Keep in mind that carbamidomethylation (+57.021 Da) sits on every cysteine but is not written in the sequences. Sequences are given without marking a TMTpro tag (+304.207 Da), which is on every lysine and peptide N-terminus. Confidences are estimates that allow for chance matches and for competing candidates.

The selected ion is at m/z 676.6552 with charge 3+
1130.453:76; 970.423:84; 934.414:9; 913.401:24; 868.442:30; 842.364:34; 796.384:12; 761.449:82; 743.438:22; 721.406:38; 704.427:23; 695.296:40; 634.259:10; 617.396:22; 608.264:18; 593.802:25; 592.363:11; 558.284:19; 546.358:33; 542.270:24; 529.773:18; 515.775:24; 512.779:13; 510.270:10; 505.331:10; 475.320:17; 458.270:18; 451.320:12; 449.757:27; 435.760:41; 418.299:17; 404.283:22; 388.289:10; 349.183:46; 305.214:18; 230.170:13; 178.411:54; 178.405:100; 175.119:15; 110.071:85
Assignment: VAAASGHCGAFSGSDSSR
Probability correct: 99%
Other contenders: n/a
Mods: only the fixed ones | Molecular formula: C76[13C]7H131N25[15N]2O30S | Theoretical neutral mass: 2026.9451 Da | Precursor mass error: -0.7 ppm | Explained intensity: 63% | Cleavages seen: 14 of 17 | Protein: Constitutive coactivator of PPAR-gamma-like protein 1 (FAM120A, Q9NZB2) | Location: 912-929 | Organism: Homo sapiens | Neutral mass: 2026.944 Da
Interpreted peaks:
* 175.12 = y1
* 349.18 = y3
* 608.26 = y6
* 695.30 = y7
* 842.36 = y8
* 913.40 = y9
* 970.42 = y10
* 1130.45 = y11
* 634.26 = y12^2
* 404.28 = b1
* 475.32 = b2
* 546.36 = b3
* 617.40 = b4
* 704.43 = b5
* 761.45 = b6
* 449.76 = b7^2
* 529.77 = b8^2
* 558.28 = b9^2
* 593.80 = b10^2
* 743.44 = b6-18
* 110.07 = immonium H
* 305.21 = tag ion

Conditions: Organism: Homo sapiens. Digestion protease: trypsin. Spectra were recorded on Orbitrap Fusion Lumos using HCD fragmentation.